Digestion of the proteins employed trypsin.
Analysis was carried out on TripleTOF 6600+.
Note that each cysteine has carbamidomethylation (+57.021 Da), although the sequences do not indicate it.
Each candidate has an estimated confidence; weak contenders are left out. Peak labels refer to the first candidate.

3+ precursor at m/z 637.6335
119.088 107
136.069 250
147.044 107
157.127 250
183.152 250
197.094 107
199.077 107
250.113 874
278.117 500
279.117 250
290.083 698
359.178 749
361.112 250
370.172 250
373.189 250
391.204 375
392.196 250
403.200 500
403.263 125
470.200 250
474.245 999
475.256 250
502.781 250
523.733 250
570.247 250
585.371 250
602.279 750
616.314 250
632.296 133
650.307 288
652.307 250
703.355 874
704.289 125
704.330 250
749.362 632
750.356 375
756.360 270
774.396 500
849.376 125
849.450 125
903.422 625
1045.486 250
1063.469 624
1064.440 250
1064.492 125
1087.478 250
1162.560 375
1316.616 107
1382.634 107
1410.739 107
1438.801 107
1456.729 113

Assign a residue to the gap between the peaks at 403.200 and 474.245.
Gap of 71.045 observed, consistent with residue mass 71.037 for alanine (A).

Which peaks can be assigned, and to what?
* 474.25 = y4
* 703.36 = y6
* 359.18 = internal-MQV
* 749.36 = b6
* 903.42 = y8
* 1063.47 = y9
* 278.12 = b2
* 403.20 = y3
* 774.40 = y7
* 391.20 = b3
* 1162.56 = y10
* 650.31 = b5
* 756.36 = y7-18
* 373.19 = b3-18
* 523.73 = y9-17^2+
* 632.30 = b5-18

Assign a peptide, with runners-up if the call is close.
NYIMQVVCEATQANNR, 99%

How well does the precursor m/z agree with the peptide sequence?
Referenced to the computed m/z of 637.6331, the error is +0.6 ppm.